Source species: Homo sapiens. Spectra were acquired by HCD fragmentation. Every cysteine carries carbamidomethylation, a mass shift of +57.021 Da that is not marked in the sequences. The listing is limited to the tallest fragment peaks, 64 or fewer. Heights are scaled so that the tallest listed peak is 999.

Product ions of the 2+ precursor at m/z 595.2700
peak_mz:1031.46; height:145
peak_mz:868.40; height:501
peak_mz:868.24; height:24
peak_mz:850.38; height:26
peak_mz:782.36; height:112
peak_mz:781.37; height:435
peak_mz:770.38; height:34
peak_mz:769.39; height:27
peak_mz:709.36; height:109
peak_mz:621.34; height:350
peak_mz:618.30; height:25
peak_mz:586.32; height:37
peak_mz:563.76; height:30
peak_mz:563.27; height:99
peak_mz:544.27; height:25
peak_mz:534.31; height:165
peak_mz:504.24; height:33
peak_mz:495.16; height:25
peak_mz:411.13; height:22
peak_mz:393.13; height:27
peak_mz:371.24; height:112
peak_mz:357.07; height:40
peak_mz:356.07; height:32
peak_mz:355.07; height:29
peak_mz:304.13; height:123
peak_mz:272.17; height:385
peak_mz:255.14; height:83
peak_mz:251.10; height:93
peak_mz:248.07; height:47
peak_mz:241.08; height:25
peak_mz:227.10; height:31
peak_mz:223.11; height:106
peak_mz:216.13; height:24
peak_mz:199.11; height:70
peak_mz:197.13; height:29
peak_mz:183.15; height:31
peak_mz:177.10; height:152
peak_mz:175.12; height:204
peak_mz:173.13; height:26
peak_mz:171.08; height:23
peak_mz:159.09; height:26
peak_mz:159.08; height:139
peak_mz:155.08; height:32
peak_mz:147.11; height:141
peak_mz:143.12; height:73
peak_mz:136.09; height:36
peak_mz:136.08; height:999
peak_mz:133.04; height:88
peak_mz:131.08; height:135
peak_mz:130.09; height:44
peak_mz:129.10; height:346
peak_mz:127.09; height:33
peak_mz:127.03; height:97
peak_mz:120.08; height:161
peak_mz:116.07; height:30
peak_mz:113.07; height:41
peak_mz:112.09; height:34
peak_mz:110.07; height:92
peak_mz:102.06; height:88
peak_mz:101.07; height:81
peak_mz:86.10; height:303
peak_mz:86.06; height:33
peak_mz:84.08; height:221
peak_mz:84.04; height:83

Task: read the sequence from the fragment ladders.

Given a precursor m/z of 595.2700 and a charge of 2+, the neutral mass equals 1188.525 Da.

From a start of water plus a proton (19.018), the y ions read from the C-terminal end:
y1 175.12: +156.10 = R
y2 272.17: +97.05 = P
y3 371.24: +99.07 = V
y4 534.31: +163.07 = Y
y5 621.34: +87.03 = S
y6 781.37: +160.03 = C(+57.02)
y7 868.40: +87.03 = S
y8 1031.46: +163.06 = Y
Last y ion to MH+: 158.07 = a gap that could be A + S, or G + T

That gives [158.07]YSCSYVPR; these steps do not settle the rest.

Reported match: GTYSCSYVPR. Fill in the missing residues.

The gap of 158.07 is GT, calculated 158.069.
Total: 1188.523 Da calculated, 1188.525 Da from the precursor.

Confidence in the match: almost certain, 99%
Fragment matches: Imm-R-NH3 (112.09); a2 (131.08); Imm-C(cam) (133.04); Imm-Y (136.08); b2 (159.08); y1 (175.12); VP internal (197.13); YS-CO internal (223.11); SC internal (248.07); YS internal (251.10); y2-NH3 (255.14); y2 (272.17); b3-H2O (304.13); y3 (371.24); YSC internal (411.13); y4 (534.31); y5 (621.34); y6 (781.37); y7 (868.40); y8 (1031.46)